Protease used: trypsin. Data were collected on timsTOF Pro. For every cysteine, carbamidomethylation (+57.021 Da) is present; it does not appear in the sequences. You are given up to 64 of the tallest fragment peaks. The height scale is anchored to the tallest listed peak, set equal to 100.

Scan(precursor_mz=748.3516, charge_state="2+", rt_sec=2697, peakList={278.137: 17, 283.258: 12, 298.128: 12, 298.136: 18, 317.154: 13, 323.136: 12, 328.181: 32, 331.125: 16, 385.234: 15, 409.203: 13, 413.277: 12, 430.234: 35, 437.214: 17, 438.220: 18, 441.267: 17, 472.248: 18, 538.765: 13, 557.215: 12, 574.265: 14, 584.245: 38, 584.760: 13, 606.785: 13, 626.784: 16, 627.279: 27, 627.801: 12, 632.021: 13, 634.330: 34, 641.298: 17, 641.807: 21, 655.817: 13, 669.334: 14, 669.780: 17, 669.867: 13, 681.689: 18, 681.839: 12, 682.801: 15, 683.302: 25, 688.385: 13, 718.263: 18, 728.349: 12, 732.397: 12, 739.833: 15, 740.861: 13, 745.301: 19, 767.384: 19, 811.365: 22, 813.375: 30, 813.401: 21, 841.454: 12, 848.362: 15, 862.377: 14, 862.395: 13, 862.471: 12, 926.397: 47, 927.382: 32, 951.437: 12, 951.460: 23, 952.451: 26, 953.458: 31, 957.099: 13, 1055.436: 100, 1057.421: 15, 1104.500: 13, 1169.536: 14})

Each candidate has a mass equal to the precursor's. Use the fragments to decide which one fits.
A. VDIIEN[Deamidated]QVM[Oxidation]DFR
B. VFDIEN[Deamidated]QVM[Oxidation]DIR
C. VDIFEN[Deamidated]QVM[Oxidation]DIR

A, that is, VDIIEN[Deamidated]QVM[Oxidation]DFR. Totals of matched b and y ions: 10 for A, 0 for B and 3 for C.

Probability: 0.95
Explained peaks: b3 = 328.181; y3 = 437.214; b4 = 441.267; y4 = 584.245; y9^2 = 584.760; y10^2 = 641.298; y5 = 683.302; precursor-NH3^2 = 739.833; y6 = 811.365; b7 = 813.401; y7-CH4SO = 862.395; y7 = 926.397; y8 = 1055.436